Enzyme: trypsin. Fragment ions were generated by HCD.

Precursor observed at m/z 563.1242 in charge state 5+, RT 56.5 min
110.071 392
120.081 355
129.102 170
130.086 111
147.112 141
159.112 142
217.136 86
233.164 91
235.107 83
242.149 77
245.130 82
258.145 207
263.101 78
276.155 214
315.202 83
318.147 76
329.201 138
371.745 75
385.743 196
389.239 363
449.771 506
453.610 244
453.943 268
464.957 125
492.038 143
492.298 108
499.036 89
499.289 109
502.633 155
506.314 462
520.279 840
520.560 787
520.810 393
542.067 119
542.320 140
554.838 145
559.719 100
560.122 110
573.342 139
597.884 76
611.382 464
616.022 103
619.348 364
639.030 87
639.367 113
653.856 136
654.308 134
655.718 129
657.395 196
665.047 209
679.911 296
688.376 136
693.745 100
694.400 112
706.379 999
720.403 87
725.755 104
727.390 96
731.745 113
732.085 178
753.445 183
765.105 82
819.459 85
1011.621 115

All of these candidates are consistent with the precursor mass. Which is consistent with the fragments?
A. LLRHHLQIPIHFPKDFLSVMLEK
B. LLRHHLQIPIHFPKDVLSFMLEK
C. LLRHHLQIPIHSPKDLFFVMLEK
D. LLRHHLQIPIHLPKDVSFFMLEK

Choice A, LLRHHLQIPIHFPKDFLSVMLEK.

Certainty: almost certain, 99%
Ion assignments: 147.11 y1 +K, 276.16 y2 +E, 389.24 y3 +L, 520.28 y4 +M, 619.35 y5 +V, 706.38 y6 +S, 819.46 y7 +L, 653.86 y11^2+, 727.39 y12^2+ +F, 657.40 b5, 329.20 b5^2+, 385.74 b6^2+ +L, 449.77 b7^2+ +Q, 1011.62 b8 +I, 506.31 b8^2+, 554.84 b9^2+ +P, 611.38 b10^2+ +I, 679.91 b11^2+ +H, 453.61 b11^3+, 753.45 b12^2+ +F, 502.63 b12^3+, 616.02 b15^3+ +PKD, 665.05 b16^3+ +F, 731.75 b18^3+ +LS, 129.10 y1-H2O, 130.09 y1-NH3, 258.15 y2-H2O, 688.38 y6-H2O, 559.72 p-NH3^5+, 235.11 int DF-CO, 242.15 int LQ, 245.13 int FP, 263.10 int DF, 318.15 int SVM, 110.07 imm H, 120.08 imm F, 453.94 b11^3+ isotope, 732.09 b18^3+ isotope